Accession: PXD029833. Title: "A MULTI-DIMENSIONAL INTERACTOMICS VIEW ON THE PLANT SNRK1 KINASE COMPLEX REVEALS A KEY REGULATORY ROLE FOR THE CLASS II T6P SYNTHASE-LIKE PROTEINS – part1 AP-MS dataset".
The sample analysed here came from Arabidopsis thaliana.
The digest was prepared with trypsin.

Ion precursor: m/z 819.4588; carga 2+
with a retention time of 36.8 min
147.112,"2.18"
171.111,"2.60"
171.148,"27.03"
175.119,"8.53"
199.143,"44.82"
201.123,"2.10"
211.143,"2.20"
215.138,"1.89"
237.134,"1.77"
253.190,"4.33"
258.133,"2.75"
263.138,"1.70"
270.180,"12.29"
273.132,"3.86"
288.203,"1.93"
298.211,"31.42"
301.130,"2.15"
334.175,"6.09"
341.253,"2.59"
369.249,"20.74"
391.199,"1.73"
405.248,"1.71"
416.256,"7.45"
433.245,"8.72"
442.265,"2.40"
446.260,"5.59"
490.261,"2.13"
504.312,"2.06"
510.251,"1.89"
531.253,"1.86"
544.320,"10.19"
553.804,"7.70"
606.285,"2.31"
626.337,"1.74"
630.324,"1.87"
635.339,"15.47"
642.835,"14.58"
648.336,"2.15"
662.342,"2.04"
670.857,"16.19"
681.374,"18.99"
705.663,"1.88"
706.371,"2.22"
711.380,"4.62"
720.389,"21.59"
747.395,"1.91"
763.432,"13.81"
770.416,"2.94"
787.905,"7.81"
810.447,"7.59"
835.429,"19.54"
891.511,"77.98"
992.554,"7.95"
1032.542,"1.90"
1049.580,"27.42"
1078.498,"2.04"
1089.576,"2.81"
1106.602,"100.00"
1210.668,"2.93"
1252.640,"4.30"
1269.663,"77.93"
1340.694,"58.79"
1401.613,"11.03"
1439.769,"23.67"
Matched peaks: 171.111 is int(VA), 171.148 is a2, 175.119 is y1, 199.143 is b2, 211.143 is int(PI), 270.180 is int(VVA), 288.203 is y2, 298.211 is b3, 334.175 is int(VAY), 341.253 is a4, 369.249 is b4, 416.256 is y3, 433.245 is int(VVAY), 446.260 is y7 2+, 544.320 is y4, 553.804 is y10 2+, 626.337 is y11-H2O 2+, 635.339 is y11 2+, 662.342 is y12-NH3 2+, 670.857 is y12 2+, 681.374 is y5, 711.380 is y13-H2O 2+, 720.389 is y13 2+, 747.395 is b8, 810.447 is parent-H2O 2+, 891.511 is y7, 992.554 is y8, 1032.542 is y9-NH3, 1049.580 is y9, 1089.576 is y10-NH3, 1106.602 is y10, 1252.640 is y11-NH3, 1269.663 is y11, 1340.694 is y12, 1439.769 is y13
Ranking: {"VVVAYGGTPIHQQLR": "high, 99%"}
Modifications: none; Elemental formula: C74H120N22O20; Cleavages seen: 12 of 14; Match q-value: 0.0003; Order not fixed by the main ion series: P9-I10